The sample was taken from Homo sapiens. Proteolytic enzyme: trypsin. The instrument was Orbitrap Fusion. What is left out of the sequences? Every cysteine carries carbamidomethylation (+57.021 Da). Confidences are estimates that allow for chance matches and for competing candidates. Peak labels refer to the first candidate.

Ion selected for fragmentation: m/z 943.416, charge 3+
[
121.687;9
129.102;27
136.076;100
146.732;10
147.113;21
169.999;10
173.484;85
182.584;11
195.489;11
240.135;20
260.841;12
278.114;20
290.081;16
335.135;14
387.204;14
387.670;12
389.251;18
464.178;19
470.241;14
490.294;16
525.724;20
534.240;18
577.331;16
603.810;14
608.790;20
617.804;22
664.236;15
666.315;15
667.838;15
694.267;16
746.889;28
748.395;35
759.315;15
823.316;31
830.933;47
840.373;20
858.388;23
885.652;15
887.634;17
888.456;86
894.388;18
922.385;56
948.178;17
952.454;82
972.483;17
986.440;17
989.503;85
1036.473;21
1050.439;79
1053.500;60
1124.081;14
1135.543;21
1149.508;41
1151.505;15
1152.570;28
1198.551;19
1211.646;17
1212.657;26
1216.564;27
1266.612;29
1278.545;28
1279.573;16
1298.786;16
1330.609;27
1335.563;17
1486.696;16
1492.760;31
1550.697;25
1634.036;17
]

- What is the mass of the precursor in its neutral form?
  That works out to 2827.226 Da: (m/z − 1.00728) × 3.

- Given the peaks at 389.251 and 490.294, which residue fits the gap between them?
  The match is threonine (T): gap 101.043, residue mass 101.048.

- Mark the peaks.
  147.113 = y1+ | 389.251 = y3+ | 490.294 = y4+ | 577.331 = y5+ | 748.395 = y7+ | 952.454 = y9+ | 1053.500 = y10+ | 1216.564 = y11+ | 608.790 = y11++ | 1330.609 = y12+ | 1550.697 = y14+ | 840.373 = y15++ | 240.135 = b2+ | 387.204 = b3+ | 534.240 = b4+ | 694.267 = b5+ | 823.316 = b6+ | 922.385 = b7+ | 1050.439 = b8+ | 525.724 = b8++ | 1149.508 = b9+ | 1278.545 = b10+ | 1335.563 = b11+ | 129.102 = y1-H2O+ | 888.456 = y9-CH4SO+ | 989.503 = y10-CH4SO+ | 1036.473 = y10-NH3+ | 1152.570 = y11-CH4SO+ | 1198.551 = y11-H2O+ | 1266.612 = y12-CH4SO+ | 1486.696 = y14-CH4SO+ | 470.241 = b4-CH4SO+ | 759.315 = b6-CH4SO+ | 858.388 = b7-CH4SO+ | 986.440 = b8-CH4SO+ | 894.388 = a7+ | 278.114 = int YN | 290.081 = int CE | 335.135 = int GYN | 464.178 = int EGYN | 136.076 = immonium Y

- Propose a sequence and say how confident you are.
  [-17.0265]-QKFM[+15.9949]CEVQVEGYNYTGM[+15.9949]GNSTNKK
Match confidence: near certain

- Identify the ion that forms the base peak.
  m/z: 136.076 | Ion: immonium Y | Description: the immonium ion of tyrosine